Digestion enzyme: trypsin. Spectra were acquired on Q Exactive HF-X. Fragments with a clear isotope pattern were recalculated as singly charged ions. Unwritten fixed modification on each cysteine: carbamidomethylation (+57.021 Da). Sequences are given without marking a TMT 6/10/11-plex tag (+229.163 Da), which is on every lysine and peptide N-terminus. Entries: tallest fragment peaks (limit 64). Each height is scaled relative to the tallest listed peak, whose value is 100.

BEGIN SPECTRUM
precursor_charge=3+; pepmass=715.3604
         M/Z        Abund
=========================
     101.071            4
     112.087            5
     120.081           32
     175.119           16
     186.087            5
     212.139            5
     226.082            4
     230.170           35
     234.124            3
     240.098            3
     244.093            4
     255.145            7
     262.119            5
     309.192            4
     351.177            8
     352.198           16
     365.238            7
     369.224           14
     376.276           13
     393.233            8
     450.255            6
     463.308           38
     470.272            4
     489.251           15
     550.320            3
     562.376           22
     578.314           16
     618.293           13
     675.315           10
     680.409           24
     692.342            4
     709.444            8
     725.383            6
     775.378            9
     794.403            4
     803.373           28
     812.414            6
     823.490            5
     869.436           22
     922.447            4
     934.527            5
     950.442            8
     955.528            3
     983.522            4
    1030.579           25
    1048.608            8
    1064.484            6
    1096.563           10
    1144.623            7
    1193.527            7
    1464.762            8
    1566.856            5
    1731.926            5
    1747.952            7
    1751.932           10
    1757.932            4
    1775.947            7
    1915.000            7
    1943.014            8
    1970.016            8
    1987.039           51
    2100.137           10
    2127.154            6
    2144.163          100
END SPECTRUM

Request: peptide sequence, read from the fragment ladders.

The 3+ precursor ion, m/z 715.3604, has neutral mass 2143.059 Da.

With water plus a proton (19.018) as the starting point, the y ladder from the C-terminus reads:
y1 376.276: +357.258 = K(+229.16)
y2 463.308: +87.032 = S
y3 562.376: +99.068 = V
y4 709.444: +147.068 = F
y5 823.490: +114.046 = N
Delta (MH+ - last y): 1320.58 = an unread stretch

b-ion ladder, read starting at the N-terminus, from a single proton (1.007):
b? 489.251: +488.244 = a gap, perhaps C(+57.02) + V, or M + Q, after taking off the terminal +229.16
b? 618.293: +129.042 = E
b? 675.315: +57.022 = G
b? 803.373: +128.058 = Q
b? 950.442: +147.069 = F
b? 1064.484: +114.042 = N
b? 1193.527: +129.043 = E

From b 1193.527, y 823.490 and the neutral mass: 128.06 = Q

Sequence with mass gaps: [488.244 Da]EGQFNEQNFVSK.

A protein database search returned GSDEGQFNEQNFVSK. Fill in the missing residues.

488.244: [+229.1629]-GSD, 488.243 by calculation
Calculated mass 2143.059 Da; observed 2143.059 Da.

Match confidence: 99%
Fragment matches: y(2) = 463.308; tag ion = 230.170; Imm-F = 120.081; b(6) = 803.373; y(3) = 562.376; b(3) = 489.251; y(1) = 376.276; b(4) = 618.293; b(5) = 675.315; a(6) = 775.378; b(7) = 950.442; y(4) = 709.444; b(9) = 1193.527; b(8) = 1064.484; y(6)-17 = 934.527; y(5) = 823.490; a(7) = 922.447; Imm-Q = 101.071